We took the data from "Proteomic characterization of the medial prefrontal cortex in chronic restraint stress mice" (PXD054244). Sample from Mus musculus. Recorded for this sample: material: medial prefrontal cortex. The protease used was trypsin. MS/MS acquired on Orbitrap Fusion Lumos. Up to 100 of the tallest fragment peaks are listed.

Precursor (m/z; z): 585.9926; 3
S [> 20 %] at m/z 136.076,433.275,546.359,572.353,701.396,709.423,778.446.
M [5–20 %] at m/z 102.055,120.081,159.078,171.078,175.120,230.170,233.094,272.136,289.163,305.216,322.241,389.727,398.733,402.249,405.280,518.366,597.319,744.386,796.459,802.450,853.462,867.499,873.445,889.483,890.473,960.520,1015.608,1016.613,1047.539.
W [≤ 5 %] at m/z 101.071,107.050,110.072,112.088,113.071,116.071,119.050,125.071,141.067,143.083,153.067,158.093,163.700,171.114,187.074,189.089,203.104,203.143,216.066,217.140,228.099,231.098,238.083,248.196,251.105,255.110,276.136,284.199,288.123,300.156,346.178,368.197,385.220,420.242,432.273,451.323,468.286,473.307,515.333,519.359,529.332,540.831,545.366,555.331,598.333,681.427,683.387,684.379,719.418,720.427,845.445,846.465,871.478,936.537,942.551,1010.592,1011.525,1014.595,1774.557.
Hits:
* [TMTpro]-QLYSASTEGLLNR | 99%
PTMs: a TMTpro tag on the N-terminus
Elemental formula: C70[13C]7H127N19[15N]2O25
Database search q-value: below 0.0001
Protein: Inactive dipeptidyl peptidase 10 (Dpp10, Q6NXK7)
Location: 452-464
Organism: Mus musculus
Observed mass: 1754.956 Da
Order not fixed by the main ion series: none
Ions assigned: imm(Q) (101.071), imm(E) (102.055), imm(R-NH3) (112.088), imm(Y) (136.076), internal SA-H2O (141.067), y1-NH3 (158.093), internal SA (159.078), internal ST-H2O (171.078), internal GL (171.114), y1 (175.120), internal EG (187.074), internal ST (189.089), internal TE-CO (203.104), internal TE (231.098), internal YS-H2O (233.094), internal YS (251.105), y2-NH3 (272.136), internal GLL (284.199), internal TEG (288.123), y2 (289.163), internal EGL (300.156), cleaved tag (305.216), y3-NH3 (385.220), y3 (402.249), a1 (405.280), b1 (433.275), y4 (515.333), a2 (518.366), b2-NH3 (529.332), b2 (546.359), y5-NH3 (555.331), y5 (572.353), a3 (681.427), y6-H2O (683.387), y6-NH3 (684.379), y6 (701.396), b3 (709.423), b4-H2O (778.446), b4 (796.459), y7 (802.450), b5 (867.499), y8-H2O (871.478), y8 (889.483), y9 (960.520), y10 (1047.539)